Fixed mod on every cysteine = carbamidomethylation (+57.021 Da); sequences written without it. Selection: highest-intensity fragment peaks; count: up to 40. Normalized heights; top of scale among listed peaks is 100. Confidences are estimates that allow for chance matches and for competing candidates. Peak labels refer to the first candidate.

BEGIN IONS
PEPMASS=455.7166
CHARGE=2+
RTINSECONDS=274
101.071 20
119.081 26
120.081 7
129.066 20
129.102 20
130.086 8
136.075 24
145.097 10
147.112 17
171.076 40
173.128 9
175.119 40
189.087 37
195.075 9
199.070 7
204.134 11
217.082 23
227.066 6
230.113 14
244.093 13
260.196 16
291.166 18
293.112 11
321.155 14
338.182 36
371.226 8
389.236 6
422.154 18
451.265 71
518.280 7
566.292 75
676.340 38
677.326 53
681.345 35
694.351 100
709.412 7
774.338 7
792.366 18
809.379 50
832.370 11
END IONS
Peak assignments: 175.119 [y1 +R] | 338.182 [y2 +Y] | 451.265 [y3 +L] | 566.292 [y4 +D] | 694.351 [y5 +Q] | 809.379 [y6 +D] | 217.082 [b2 +TD] | 321.155 [y2-NH3] | 676.340 [y5-H2O] | 677.326 [y5-NH3] | 199.070 [b2-H2O] | 189.087 [a2] | 244.093 [int(DQ)] | 101.071 [imm. Q] | 136.075 [imm. Y]
Proposed sequence: TDQDLYR
Probability: 0.99
Runners-up: none
Calculated mass: 909.4192 Da; Matched intensity: 63%; Backbone bonds with an ion: 6 of 6; Neutral mass: 909.419 Da

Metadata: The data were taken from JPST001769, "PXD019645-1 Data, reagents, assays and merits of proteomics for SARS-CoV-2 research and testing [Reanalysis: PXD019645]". Cell line proteomes, likely fractionated for deep coverage and in part stable isotope labelled; LC-MS/MS on Orbitrap Fusion Lumos; reprocessed with MaxQuant. The protease used was trypsin. Instrument = Orbitrap Fusion Lumos.